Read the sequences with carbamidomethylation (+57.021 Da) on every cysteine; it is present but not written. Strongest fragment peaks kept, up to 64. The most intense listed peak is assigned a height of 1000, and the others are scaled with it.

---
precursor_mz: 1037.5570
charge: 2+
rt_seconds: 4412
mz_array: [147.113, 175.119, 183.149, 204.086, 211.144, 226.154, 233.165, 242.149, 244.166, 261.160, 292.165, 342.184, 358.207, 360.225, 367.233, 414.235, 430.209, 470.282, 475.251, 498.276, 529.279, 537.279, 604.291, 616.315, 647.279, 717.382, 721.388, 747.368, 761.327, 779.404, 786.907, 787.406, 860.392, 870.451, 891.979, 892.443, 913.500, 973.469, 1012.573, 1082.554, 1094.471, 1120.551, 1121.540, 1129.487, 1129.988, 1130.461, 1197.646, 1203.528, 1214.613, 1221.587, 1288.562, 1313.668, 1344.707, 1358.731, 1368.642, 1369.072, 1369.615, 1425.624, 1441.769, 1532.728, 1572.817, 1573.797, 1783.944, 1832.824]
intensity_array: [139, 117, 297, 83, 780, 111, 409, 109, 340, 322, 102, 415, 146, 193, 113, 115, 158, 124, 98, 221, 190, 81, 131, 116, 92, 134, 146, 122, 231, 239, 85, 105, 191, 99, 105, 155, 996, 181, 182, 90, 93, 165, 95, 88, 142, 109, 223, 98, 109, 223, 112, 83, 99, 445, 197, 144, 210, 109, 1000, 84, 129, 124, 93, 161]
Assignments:
- y1, 147.113
- b2, 292.165
- internal PLM, 342.184
- y4, 360.225
- internal PFGQ, 430.209
- internal KPLM, 470.282
- y5, 475.251
- y10-NH3++, 498.276
- internal PFGQV, 529.279
- y6, 604.291
- b5-NH3, 616.315
- y7, 717.382
- y14++, 721.388
- y15++, 786.907
- y15++ isotope, 787.406
- y17++, 891.979
- y9, 913.500
- y10, 1012.573
- y12, 1197.646
- y13, 1344.707
- y14, 1441.769
- y15, 1572.817
Sequences that fit: {"YKPLMPFGQVPVIEDGGVK": "99%"}
Modifications: none
Calculated monoisotopic mass: 2073.0969 Da
Intensity explained: 41%
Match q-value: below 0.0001
Measured neutral mass: 2073.099 Da

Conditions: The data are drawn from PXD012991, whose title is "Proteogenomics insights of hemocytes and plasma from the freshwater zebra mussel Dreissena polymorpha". The sample was sourced from Dreissena polymorpha. The digesting enzyme was trypsin. Tandem mass spectra were obtained on Q Exactive.